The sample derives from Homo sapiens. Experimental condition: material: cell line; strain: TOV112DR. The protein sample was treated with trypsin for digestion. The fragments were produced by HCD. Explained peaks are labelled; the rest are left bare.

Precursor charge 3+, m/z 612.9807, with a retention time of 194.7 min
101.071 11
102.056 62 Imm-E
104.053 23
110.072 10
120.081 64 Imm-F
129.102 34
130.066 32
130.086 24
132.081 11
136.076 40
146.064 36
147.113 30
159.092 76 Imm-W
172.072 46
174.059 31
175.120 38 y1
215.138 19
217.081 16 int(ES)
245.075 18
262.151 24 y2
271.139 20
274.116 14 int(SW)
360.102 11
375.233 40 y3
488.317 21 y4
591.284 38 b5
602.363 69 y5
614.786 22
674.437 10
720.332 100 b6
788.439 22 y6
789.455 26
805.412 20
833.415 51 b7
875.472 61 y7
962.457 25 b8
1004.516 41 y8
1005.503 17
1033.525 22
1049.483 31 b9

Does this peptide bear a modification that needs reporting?
None to report.

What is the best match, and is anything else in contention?
RFSAEELESWNLLSR (confidence 0.99)